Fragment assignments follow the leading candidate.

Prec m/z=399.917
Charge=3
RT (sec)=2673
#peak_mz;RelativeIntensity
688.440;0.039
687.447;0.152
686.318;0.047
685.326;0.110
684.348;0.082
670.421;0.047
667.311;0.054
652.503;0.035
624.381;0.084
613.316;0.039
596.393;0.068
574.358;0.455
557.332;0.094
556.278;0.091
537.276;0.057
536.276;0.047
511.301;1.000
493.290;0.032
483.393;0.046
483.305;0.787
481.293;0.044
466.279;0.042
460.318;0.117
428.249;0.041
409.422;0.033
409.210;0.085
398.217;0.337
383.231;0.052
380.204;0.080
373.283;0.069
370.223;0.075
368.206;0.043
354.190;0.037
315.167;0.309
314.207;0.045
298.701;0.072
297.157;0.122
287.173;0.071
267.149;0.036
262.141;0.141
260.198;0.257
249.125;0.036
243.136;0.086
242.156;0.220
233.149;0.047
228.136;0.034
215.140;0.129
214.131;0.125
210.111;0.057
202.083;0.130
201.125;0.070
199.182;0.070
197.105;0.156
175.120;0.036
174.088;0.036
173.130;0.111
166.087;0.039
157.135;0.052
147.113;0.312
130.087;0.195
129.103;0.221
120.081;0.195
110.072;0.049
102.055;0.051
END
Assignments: 147.113 y1 | 260.198 y2 | 373.283 y3 | 460.318 y4 | 574.358 y5 | 687.447 y6 | 214.131 b2 | 398.217 b4 | 511.301 b5 | 624.381 b6 | 129.103 y1-H2O | 130.087 y1-NH3 | 557.332 y5-NH3 | 670.421 y6-NH3 | 197.105 b2-NH3 | 380.204 b4-H2O | 493.290 b5-H2O | 370.223 a4 | 483.305 a5 | 596.393 a6 | 173.130 internal SL-CO | 174.088 internal NS-CO | 201.125 internal SL | 202.083 internal NS | 228.136 internal IN | 297.157 internal INS-H2O | 314.207 internal SLI | 315.167 internal INS | 428.249 internal SLIN
Top hit: GRPSLINSLIK
Certainty: 0.99
Modified residues: none | Chemical formula: C53H96N16O15 | Intensity explained: 70% | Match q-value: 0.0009 | Taxon: Saccharomyces cerevisiae | Order taken from the database: G1-R2, P3-S4

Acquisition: Taxonomy: Saccharomyces cerevisiae. Percoll-gradient purified mitochondria from YPGlyA-grown cells, guanidine lysis, acetone precipitation, tryptic digestion; Evosep One with Orbitrap Exploris 480, DDA positive mode; searches include phosphoadenosine (HKSTY) and phosphorylation variable modifications. Conditions of this sample: material: mitochondria; genotype: fmp40 deletion; method: Orbitrap Exploris 480, DDA positive mode. The enzyme used for digestion was trypsin. Fragmentation | HCD.